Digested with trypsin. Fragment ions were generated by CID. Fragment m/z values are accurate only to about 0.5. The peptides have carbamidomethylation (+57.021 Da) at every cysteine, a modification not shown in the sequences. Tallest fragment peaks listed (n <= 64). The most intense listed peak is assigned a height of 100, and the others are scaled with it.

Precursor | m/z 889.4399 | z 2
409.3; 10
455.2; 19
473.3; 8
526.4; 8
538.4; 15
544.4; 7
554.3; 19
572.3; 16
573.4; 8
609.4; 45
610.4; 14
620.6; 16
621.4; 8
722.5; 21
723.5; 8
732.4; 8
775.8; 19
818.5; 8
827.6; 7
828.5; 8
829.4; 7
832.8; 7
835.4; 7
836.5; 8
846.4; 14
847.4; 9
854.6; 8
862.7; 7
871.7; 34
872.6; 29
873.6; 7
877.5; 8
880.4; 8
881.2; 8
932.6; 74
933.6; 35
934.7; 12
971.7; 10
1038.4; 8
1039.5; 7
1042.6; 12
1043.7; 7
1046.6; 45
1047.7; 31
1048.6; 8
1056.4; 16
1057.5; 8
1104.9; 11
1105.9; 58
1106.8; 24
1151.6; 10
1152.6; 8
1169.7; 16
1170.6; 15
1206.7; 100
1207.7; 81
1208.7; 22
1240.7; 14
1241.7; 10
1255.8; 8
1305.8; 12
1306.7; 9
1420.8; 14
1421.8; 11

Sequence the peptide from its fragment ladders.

For precursor m/z 889.4399 and charge 2+: neutral mass 1776.865 Da.

Stepping through the y ions from the C-terminus, beginning from water plus a proton (19.018):
y ion 409.3: +390.3 = a stretch that the mass alone does not identify
y ion 538.4: +129.1 = E
y ion 609.4: +71.0 = A
y ion 722.5: +113.1 = L/I
y ion 835.4: +112.9 = L/I
y ion 932.6: +97.2 = P
y ion 1046.6: +114.0 = N
y ion 1206.7: +160.1 = C(+57.02)
y ion 1305.8: +99.1 = V
y ion 1420.8: +115.0 = D
From the final y ion to the full peptide (MH+): 357.1 = a stretch that the mass alone does not identify

b ions read from the N-terminal end; the starting point is a proton (1.007):
b ion 473.3: +472.3 = a stretch that the mass alone does not identify
b ion 572.3: +99.0 = V
b ion 732.4: +160.1 = C(+57.02)
b ion 846.4: +114.0 = N
b ion 1056.4: +210.0 = perhaps L/I + P (order unknown)
b ion 1169.7: +113.3 = L/I
b ion 1240.7: +71.0 = A

Together the steps give <357.1>DVCNPLLAE<390.3>, with each open stretch written as its mass. Read L as L or I.

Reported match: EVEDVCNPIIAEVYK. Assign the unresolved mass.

- EVE: calculated 357.154, observed 357.1
- VYK: calculated 390.227, observed 390.3
Peptide mass: 1776.860 Da (calculated).

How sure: very strong
Peak labels:
409.3,y3
455.2,b4-H2O
473.3,b4
538.4,y4
544.4,a5
554.3,b5-H2O
572.3,b5
609.4,y5
610.4,y5 iso1
722.5,y6
723.5,y6 iso1
732.4,b6
818.5,y7-NH3
828.5,b7-H2O
835.4,y7
846.4,b7
847.4,b7 iso1
880.4,precursor-H2O++
932.6,y8
933.6,y8 iso1
1038.4,b9-H2O
1046.6,y9
1047.7,y9 iso1
1056.4,b9
1057.5,b9 iso1
1151.6,b10-H2O
1169.7,b10
1206.7,y10
1207.7,y10 iso1
1240.7,b11
1241.7,b11 iso1
1305.8,y11
1306.7,y11 iso1
1420.8,y12
1421.8,y12 iso1